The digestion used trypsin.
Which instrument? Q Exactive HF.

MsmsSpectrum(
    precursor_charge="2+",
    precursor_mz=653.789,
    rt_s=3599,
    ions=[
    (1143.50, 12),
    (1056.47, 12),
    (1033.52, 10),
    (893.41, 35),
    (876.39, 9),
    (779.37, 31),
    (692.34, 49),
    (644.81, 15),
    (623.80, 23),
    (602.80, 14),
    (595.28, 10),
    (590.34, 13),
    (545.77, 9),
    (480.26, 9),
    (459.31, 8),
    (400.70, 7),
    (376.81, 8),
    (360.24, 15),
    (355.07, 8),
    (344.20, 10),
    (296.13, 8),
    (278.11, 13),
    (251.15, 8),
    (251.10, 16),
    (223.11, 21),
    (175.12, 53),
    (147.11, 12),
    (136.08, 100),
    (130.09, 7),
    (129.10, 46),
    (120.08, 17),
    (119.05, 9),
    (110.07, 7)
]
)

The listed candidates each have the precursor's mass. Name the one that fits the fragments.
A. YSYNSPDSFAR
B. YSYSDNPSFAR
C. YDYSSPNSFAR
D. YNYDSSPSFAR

Option A, YSYNSPDSFAR.

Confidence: 99%
Peak assignments: imm(F) (120.08); imm(Y) (136.08); y1 (175.12); a2 (223.11); b2 (251.10); YN internal (278.11); y4 (480.26); y5 (595.28); y6 (692.34); y7 (779.37); y8-NH3 (876.39); y8 (893.41); y9 (1056.47); y10 (1143.50)